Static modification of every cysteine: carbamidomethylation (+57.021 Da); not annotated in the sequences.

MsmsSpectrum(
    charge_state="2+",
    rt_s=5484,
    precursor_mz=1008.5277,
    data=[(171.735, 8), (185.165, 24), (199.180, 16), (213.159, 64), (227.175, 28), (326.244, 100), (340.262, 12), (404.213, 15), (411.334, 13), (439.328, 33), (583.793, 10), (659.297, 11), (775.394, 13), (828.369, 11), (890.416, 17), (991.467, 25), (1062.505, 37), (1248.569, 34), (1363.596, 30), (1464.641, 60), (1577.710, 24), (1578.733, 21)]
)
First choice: VLIIITDGEATDSGNIDAAK
P(correct): 99%
PTMs: none; Explained intensity: 86%; Backbone bonds with an ion: 11 of 19; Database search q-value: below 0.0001; Protein: Integrin alpha-L (ITGAL, P20701); Location: 258-277; Taxon: Homo sapiens; Observed mass: 2015.041 Da
Labelled peaks: y4 404.213 | y8 775.394 | y9 890.416 | y10 991.467 | y11 1062.505 | y13 1248.569 | y14 1363.596 | y15 1464.641 | b2 213.159 | b3 326.244 | b4 439.328 | a2 185.165 | a4 411.334 | int. LI-28 199.180 | int. LI 227.175 | int. LII 340.262

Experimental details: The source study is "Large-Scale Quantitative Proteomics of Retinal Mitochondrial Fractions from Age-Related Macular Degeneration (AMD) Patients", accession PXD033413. The biological source of the sample is Homo sapiens. Recorded for this sample: material: retinal pigment epithelium, organelle-enriched fraction; clinical group: early AMD (Minnesota Grading System stage 2). Proteolysis was carried out with trypsin. For these measurements the instrument was Orbitrap Fusion Lumos.